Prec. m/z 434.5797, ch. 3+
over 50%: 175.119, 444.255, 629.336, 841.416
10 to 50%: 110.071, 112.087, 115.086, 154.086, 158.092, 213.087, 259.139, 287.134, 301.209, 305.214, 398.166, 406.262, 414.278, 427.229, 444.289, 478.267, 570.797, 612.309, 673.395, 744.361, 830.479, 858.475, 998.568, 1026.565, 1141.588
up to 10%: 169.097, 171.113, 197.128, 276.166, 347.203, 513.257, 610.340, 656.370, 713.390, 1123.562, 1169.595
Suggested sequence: [TMTpro]-RPDGQPATR (high)
Formula: C48[13C]7H93N17[15N]2O17
Precursor error: +0.0 ppm
Bond coverage: 7 of 8
Source protein: Basement membrane-specific heparan sulfate proteoglycan core protein (Hspg2, Q05793)
Organism: Mus musculus
Precursor neutral mass: 1300.717 Da
What each peak is:
112.087	Imm-R-NH3
158.092	y1-NH3
169.097	int(PA)
175.119	y1
213.087	int(PD)
259.139	y2-NH3
276.166	y2
305.214	cleaved tag
347.203	y3
398.166	int(PDGQ)
427.229	y4-NH3
444.255	y4
478.267	b6^2
612.309	y6-NH3
629.336	y6
656.370	b3-NH3
673.395	b3
713.390	b4-NH3
744.361	y7
830.479	a5
841.416	y8
858.475	b5
998.568	a7
1026.565	b7

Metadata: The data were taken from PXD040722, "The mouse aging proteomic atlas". Taxon: Mus musculus. Sample conditions: strain: C57BL/6J; genotype: wild type; mixed in run: ages 6, 15, 24 and 30 months. Proteolysis was carried out with trypsin. Mass spectrometer: Orbitrap Fusion Lumos.